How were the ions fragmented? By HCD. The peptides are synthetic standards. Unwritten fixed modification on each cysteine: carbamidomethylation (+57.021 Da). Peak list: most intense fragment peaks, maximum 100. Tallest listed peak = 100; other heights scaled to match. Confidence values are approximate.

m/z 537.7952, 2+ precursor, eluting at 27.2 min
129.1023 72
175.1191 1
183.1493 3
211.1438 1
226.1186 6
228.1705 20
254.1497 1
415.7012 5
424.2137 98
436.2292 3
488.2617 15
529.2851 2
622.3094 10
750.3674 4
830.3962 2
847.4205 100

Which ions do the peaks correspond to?
175.1191	y_1 +R
436.2292	y_3 +FN
622.3094	y_4 +W
750.3674	y_5 +Q
847.4205	y_6 +P
424.2137	y_6^2
488.2617	y_7^2 +K
228.1705	b_2 +VK
830.3962	y_6-17
415.7012	y_6-17^2
211.1438	b_2-17
529.2851	parent-17^2
226.1186	int PQ

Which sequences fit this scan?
{"VKPQWFNR": 0.99}